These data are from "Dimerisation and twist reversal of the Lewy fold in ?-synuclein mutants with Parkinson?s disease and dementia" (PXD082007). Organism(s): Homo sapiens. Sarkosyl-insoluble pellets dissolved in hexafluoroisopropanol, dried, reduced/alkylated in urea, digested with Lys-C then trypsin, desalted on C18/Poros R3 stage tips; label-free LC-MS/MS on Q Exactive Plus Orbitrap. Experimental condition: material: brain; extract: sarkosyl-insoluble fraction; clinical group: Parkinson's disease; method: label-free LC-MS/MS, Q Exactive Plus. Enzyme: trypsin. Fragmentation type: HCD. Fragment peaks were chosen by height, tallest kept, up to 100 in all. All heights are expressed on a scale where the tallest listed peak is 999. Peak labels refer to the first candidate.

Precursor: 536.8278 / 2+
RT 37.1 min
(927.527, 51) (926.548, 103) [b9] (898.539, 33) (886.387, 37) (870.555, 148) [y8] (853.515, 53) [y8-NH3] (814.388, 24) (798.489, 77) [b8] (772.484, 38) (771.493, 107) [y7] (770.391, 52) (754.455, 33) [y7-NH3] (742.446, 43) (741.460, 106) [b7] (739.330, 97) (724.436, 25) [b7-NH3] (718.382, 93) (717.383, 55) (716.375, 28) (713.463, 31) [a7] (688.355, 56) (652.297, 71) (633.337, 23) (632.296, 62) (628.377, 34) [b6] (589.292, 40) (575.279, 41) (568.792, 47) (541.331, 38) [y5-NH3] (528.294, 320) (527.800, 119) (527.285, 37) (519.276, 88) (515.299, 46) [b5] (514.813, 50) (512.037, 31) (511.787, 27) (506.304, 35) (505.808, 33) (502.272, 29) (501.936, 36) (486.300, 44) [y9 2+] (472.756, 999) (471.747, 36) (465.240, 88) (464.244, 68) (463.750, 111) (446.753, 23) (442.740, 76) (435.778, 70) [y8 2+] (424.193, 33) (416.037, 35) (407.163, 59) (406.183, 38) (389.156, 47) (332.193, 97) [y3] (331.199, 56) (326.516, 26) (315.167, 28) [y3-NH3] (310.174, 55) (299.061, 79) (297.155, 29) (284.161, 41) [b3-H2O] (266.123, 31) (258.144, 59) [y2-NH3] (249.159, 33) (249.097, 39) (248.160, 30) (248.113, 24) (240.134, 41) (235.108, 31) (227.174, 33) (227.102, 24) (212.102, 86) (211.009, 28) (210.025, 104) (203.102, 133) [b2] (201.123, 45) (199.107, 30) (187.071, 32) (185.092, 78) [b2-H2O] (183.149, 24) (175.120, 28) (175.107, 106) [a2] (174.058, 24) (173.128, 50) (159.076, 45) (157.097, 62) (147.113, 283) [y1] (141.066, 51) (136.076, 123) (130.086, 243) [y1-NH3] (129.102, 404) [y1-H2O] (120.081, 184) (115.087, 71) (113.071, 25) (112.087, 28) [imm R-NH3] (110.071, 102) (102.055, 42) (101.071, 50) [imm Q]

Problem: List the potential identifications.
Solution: TTVGRIIGQK, almost certain, 99%

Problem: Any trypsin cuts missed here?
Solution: The chain stayed uncut after R5, which makes 1.

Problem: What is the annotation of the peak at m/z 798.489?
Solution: At m/z 798.489: b8, corresponding to the first 8 residues (TTVGRIIG), charge 1+.